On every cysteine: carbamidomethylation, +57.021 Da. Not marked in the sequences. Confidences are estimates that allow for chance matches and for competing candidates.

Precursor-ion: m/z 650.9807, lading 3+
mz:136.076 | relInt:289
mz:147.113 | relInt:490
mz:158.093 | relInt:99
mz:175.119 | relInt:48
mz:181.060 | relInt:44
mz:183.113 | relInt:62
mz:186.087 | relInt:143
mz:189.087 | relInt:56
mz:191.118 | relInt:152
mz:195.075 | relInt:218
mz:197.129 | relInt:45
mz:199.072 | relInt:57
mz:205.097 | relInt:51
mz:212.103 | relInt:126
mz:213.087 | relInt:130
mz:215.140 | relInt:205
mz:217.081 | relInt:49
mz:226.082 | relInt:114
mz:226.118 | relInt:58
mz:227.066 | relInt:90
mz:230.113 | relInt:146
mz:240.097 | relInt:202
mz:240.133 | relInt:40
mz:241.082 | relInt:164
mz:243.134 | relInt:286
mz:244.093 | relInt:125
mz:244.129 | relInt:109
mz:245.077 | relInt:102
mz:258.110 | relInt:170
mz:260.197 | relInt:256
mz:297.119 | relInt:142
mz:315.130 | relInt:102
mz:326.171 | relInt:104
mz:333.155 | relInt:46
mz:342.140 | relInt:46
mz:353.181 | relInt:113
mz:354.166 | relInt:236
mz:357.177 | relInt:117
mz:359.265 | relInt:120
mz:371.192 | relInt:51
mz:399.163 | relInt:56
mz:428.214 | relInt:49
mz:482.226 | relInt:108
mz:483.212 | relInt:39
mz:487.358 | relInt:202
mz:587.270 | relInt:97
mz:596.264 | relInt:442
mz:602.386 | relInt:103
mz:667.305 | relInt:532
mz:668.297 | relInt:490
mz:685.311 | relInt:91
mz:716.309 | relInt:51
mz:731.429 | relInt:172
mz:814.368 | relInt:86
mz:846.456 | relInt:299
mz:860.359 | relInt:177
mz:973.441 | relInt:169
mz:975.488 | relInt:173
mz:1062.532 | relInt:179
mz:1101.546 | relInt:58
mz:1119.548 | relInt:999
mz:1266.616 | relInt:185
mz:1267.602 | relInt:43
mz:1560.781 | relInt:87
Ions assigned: 1119.548 is y10 | 667.305 is b6-H2O | 147.113 is y1 | 596.264 is b5-H2O | 846.456 is y7 | 243.134 is internal EL | 260.197 is y2 | 354.166 is b3-NH3 | 215.140 is internal EL-CO | 487.358 is y4 | 240.097 is b2-H2O | 1266.616 is y11 | 1062.532 is y9 | 975.488 is y8 | 731.429 is y6 | 258.110 is b2 | 241.082 is b2-NH3 | 230.113 is a2 | 186.087 is internal NA | 297.119 is internal ENA-H2O | 244.093 is internal EN | 359.265 is y3 | 357.177 is internal LEN | 226.082 is internal EN-H2O | 353.181 is b3-H2O | 244.129 is internal DK | 482.226 is b4-H2O | 602.386 is y5 | 315.130 is internal ENA | 245.077 is internal ED | 158.093 is internal NA-CO | 685.311 is b6 | 227.066 is internal ED-H2O | 814.368 is b7-H2O | 1101.546 is y10-H2O | 199.072 is internal SE-H2O | 189.087 is internal SE-CO | 371.192 is b3 | 205.097 is internal FG | 217.081 is internal SE | 428.214 is internal LENA | 333.155 is internal NAF | 483.212 is b4-NH3
Top candidate: QELENAFGSEDEDKVIK (confidence 99%)
Mods: none | Monoisotopic mass: 1949.9218 Da | Mass error: -0.8 ppm | Explained intensity: 75% | Bond coverage: 13 of 16 | Order not fixed by the main ion series: Q1-E2, E4-A6

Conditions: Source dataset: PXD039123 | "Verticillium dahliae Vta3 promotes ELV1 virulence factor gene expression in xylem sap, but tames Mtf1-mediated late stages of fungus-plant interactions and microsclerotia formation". Organism: Verticillium dahliae JR2. The sample: strain: JR2; material: mycelium; medium: potato dextrose medium; time: 5 days growth; extract: GFP-Trap pull-down eluate. Proteolytic enzyme: trypsin. These spectra were measured on Q Exactive HF. Fragment m/z values are singly charged equivalents where a charge could be assigned, and as recorded otherwise.